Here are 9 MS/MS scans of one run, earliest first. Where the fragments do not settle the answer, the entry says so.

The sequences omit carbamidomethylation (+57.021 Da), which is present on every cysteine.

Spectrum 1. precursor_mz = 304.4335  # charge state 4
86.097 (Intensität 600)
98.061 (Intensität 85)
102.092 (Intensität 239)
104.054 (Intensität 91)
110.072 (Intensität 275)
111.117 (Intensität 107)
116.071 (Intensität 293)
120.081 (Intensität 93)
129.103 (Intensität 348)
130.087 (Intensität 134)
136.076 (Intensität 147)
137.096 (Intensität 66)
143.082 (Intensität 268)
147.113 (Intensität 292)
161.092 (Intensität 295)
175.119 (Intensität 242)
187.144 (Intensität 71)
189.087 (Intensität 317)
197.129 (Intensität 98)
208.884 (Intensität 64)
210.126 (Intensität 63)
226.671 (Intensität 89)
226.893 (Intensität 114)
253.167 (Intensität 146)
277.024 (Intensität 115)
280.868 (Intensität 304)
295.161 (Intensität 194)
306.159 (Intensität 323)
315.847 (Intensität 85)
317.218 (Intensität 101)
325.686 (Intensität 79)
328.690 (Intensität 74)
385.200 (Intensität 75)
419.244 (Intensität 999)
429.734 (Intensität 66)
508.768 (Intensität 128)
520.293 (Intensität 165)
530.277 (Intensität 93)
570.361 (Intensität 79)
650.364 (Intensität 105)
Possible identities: {"IRPLTETEKK": 0.60, "another sequence or form": 0.40}
Observed mass: 1213.705 Da
Matched peaks: 86.097 (imm. L/I), 129.103 (y1-H2O), 147.113 (y1), 175.119 (b3-H2O++), 253.167 (b2-NH3), 130.087 (y1-NH3), 315.847 (y8+++)

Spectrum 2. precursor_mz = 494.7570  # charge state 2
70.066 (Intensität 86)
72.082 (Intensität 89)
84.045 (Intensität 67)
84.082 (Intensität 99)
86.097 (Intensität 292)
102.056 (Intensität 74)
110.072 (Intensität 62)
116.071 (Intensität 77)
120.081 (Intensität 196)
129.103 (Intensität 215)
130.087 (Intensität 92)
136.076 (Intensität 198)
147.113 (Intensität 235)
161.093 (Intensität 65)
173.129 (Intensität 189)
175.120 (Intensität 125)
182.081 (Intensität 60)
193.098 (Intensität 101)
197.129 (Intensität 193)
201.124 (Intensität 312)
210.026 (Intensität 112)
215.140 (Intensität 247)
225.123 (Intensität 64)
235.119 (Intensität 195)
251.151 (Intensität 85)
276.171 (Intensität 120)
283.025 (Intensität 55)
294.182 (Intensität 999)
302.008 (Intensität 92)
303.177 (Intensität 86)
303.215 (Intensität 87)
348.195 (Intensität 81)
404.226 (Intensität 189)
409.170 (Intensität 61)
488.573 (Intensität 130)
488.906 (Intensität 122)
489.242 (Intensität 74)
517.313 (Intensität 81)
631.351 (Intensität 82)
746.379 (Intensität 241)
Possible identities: {"EIDNLTQR": 0.99}
Share of listed intensity explained: 26%
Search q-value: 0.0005
Observed mass: 987.499 Da
Matched peaks: 86.097 (imm. L/I), 215.140 (a2), 746.379 (y6), 404.226 (y3), 175.120 (y1), 303.177 (y2), 631.351 (y5), 517.313 (y4), 102.056 (a1), 84.045 (imm. E-H2O), 225.123 (b2-H2O)

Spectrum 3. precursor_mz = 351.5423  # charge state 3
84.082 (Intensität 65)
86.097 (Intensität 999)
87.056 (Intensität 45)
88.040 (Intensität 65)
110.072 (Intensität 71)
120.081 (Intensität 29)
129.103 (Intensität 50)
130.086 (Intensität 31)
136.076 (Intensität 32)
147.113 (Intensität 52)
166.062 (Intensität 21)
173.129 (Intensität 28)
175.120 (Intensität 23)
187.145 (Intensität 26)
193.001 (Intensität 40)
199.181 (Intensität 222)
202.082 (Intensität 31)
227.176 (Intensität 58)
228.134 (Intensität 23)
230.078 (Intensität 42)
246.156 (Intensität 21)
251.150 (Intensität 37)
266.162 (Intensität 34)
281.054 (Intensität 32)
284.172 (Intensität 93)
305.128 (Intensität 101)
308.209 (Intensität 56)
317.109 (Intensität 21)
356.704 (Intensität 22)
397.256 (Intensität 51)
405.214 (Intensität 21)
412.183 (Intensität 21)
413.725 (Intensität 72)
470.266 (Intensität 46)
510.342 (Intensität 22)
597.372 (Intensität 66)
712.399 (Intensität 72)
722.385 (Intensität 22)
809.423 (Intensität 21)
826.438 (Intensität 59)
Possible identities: {"LINDSLIHK": 0.99}
Share of listed intensity explained: 84%
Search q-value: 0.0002
Observed mass: 1051.605 Da
Matched peaks: 86.097 (imm. L/I), 199.181 (a2), 284.172 (y2), 712.399 (y6), 413.725 (y7++), 110.072 (imm. H), 597.372 (y5), 84.082 (imm. K-NH3), 88.040 (imm. D), 826.438 (y7), 227.176 (b2), 147.113 (y1), 397.256 (y3), 129.103 (y1-H2O), 470.266 (y8++), 87.056 (imm. N), 230.078 (internal-ND), 251.150 (internal-IH), 266.162 (y2-H2O), 202.082 (internal-ND-CO), 130.086 (y1-NH3), 228.134 (internal-IN), 510.342 (y4), 356.704 (y6++), 405.214 (y7-NH3++), 809.423 (y7-NH3), 317.109 (internal-NDS)

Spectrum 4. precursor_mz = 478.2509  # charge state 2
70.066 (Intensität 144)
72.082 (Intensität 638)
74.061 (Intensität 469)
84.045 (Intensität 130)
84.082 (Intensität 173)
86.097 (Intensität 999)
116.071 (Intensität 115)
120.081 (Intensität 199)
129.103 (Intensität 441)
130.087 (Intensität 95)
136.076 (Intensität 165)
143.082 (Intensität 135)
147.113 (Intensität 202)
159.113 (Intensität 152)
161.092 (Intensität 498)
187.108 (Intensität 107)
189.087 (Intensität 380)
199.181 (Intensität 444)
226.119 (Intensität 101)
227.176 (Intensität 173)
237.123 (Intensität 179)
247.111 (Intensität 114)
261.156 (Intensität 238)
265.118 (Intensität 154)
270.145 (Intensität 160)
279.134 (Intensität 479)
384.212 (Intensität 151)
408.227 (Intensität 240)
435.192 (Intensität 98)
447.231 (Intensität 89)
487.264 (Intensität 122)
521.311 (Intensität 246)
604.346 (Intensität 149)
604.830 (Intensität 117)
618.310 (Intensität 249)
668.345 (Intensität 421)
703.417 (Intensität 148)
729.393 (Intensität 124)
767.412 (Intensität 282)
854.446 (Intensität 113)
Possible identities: {"TSVM(+15.99)IFNK": 0.99}
Share of listed intensity explained: 71%
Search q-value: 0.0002
Observed mass: 954.487 Da
Matched peaks: 86.097 (imm. L/I), 72.082 (imm. V), 161.092 (a2), 74.061 (a1), 129.103 (y1-H2O), 668.345 (y5), 189.087 (b2), 767.412 (y6), 521.311 (y4), 408.227 (y3), 261.156 (y2), 147.113 (y1), 120.081 (imm. F), 84.082 (imm. K-NH3), 270.145 (b3-H2O), 159.113 (internal-SV-CO), 384.212 (y6++), 604.346 (y5-CH4SO), 703.417 (y6-CH4SO), 247.111 (internal-VM(+15.99)), 854.446 (y7), 187.108 (internal-SV), 435.192 (b4), 130.087 (y1-NH3), 447.231 (internal-SVM(+15.99)I)

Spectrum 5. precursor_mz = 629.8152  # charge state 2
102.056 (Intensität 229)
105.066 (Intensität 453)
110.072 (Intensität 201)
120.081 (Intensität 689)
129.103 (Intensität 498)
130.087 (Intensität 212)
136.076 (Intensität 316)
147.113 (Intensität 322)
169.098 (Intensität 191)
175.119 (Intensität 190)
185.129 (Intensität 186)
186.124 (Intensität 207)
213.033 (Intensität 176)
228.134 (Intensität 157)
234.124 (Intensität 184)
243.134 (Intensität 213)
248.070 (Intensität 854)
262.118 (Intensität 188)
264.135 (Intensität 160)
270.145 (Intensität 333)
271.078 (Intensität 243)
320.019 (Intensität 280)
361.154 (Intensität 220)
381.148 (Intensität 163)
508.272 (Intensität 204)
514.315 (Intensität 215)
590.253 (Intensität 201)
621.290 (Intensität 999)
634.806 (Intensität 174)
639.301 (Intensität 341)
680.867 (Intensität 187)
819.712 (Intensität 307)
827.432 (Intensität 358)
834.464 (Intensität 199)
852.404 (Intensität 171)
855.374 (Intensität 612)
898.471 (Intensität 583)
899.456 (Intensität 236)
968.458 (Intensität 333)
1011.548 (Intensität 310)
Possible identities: {"SCIAYM(+15.99)GTLVK": 0.90}
Share of listed intensity explained: 30%
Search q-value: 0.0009
Observed mass: 1257.616 Da
Matched peaks: 248.070 (b2), 898.471 (y8), 129.103 (y1-H2O), 827.432 (y7), 147.113 (y1), 136.076 (imm. Y), 1011.548 (y9), 361.154 (b3), 130.087 (y1-NH3)

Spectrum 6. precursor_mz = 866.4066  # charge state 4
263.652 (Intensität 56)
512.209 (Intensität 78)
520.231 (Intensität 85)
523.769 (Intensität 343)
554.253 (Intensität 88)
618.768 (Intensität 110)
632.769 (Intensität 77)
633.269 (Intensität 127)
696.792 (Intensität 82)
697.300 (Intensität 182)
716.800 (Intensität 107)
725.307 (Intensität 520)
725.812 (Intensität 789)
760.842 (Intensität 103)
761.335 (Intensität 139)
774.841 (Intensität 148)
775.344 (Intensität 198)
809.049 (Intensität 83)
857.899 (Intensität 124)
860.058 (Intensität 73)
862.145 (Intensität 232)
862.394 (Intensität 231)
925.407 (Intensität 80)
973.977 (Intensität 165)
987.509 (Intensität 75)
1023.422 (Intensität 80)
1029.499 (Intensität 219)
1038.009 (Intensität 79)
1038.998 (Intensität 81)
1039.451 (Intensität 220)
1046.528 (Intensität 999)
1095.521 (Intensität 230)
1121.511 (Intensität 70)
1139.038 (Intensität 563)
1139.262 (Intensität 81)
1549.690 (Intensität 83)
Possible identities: {"KFYGEDANNFSDQDETTHTFKEENVELVR": 0.90}
Share of listed intensity explained: 31%
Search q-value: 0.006
Observed mass: 3461.597 Da
Matched peaks: 1139.038 (y19++), 862.145 (p-NH3++++), 862.394 (p-NH3++++ iso1), 1095.521 (y18++), 1039.451 (b9), 1029.499 (y17-NH3++), 973.977 (y16++), 520.231 (b9++), 925.407 (b8), 1038.009 (y17++), 987.509 (y8)

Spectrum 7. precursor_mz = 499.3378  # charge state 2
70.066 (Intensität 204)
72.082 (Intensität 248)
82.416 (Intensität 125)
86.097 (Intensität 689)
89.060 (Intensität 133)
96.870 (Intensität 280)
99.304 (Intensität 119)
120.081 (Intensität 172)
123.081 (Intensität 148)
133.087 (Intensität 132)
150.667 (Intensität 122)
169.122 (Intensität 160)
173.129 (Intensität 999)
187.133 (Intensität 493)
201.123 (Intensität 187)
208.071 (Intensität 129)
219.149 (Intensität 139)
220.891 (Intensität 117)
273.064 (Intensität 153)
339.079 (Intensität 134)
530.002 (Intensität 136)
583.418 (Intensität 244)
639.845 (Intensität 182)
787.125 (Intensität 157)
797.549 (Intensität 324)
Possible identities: {"SITLPLIIK": 0.90}
Share of listed intensity explained: 45%
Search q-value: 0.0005
Observed mass: 996.661 Da
Matched peaks: 173.129 (a2), 86.097 (imm. L/I), 797.549 (y7), 583.418 (y5), 70.066 (imm. P), 201.123 (b2)

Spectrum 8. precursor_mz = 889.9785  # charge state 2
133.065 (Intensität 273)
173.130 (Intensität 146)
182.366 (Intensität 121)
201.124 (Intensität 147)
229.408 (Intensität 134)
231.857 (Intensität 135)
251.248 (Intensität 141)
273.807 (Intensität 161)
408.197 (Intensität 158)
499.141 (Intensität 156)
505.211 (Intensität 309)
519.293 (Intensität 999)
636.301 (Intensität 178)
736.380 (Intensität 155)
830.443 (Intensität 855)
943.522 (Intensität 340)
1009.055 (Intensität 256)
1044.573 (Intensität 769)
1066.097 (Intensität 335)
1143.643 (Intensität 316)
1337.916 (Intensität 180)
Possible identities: {"EVFM(+15.99)LVTLPDVPGAFK": 0.90}
Share of listed intensity explained: 65%
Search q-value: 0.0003
Observed mass: 1777.942 Da
Matched peaks: 519.293 (y5), 830.443 (y8), 1044.573 (y10), 943.522 (y9), 1143.643 (y11), 505.211 (b4-H2O), 636.301 (b5), 408.197 (internal-FM(+15.99)L), 201.124 (a2)

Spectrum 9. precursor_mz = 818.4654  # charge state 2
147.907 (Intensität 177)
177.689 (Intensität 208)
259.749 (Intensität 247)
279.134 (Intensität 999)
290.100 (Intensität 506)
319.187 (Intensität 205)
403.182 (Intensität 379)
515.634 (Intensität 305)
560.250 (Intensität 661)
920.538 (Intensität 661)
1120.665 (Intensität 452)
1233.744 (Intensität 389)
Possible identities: {"SSDILTVFLIDTIAK": 0.90}
Share of listed intensity explained: 46%
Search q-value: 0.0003
Observed mass: 1634.916 Da
Matched peaks: 920.538 (y8), 290.100 (b3), 1120.665 (y10), 1233.744 (y11), 403.182 (b4)

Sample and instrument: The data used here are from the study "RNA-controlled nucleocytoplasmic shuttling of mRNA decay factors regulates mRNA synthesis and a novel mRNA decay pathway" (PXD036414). Origin (species): Saccharomyces cerevisiae. The study asks how nucleocytoplasmic shuttling of the yeast mRNA decay factor Xrn1, imported by the karyopherin Kap120 through two nuclear localization sequences, controls mRNA synthesis and decay. Proteomics runs profile the interactome of FLAG-tagged Xrn1 purified from yeast. Sample conditions: treatment: anti-FLAG pull-down (bait Xrn1-FLAG); extract: SDS-PAGE in-gel tryptic digest. The enzyme used for digestion was trypsin. The peptide ions were fragmented by HCD; the mass spectrometer was Q Exactive.